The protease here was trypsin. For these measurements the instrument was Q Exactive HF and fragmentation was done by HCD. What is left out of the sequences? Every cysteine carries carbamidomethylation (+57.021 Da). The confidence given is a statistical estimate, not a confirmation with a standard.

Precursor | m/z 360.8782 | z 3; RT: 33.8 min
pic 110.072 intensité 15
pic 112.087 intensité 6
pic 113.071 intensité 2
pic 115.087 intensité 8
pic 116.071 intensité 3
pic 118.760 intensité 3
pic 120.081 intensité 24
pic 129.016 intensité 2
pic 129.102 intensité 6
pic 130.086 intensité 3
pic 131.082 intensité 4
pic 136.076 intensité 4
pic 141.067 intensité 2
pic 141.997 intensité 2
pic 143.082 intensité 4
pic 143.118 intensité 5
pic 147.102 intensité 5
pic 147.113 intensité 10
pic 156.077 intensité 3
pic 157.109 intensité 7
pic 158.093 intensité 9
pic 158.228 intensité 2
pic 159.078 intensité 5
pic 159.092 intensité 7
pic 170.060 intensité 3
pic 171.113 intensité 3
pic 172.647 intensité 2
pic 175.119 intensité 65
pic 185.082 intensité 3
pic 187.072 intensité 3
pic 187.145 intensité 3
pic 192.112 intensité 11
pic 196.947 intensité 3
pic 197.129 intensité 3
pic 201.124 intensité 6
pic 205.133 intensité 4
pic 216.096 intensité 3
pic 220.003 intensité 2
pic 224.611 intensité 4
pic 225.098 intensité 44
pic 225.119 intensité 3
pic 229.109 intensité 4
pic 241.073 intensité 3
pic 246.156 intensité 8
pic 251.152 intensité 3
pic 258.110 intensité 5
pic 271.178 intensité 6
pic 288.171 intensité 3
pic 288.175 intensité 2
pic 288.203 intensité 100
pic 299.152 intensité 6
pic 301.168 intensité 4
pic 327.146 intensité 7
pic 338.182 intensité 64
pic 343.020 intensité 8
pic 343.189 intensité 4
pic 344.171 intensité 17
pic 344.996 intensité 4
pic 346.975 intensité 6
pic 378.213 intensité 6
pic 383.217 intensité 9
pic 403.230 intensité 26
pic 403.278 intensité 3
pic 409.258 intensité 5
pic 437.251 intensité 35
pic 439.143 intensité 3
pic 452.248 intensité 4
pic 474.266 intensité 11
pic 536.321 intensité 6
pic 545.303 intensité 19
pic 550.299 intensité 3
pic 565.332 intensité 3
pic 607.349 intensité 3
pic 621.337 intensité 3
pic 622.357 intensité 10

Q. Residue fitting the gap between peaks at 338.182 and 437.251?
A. The two peaks differ by 99.069; this matches valine (V), residue mass 99.068.

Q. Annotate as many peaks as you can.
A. 175.119 y1, 288.203 y2, 403.230 y3, 474.266 y4, 545.303 y5, 225.098 b2, 338.182 b3, 437.251 b4, 536.321 b5, 157.109 y1-H2O, 158.093 y1-NH3, 271.178 y2-NH3, 409.258 a4, 115.087 int(AA-CO), 143.082 int(AA), 143.118 int(VA-CO), 159.078 int(AD-CO), 171.113 int(VA), 187.072 int(AD), 251.152 int(HL), 258.110 int(AAD), 110.072 imm. H, 112.087 imm. R-NH3

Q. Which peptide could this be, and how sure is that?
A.
1) SHLVVAADLR, secure

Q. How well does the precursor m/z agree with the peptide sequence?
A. Theoretical m/z 360.8769; mass error +3.7 ppm.

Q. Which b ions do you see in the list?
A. b2, b3, b4 and b5.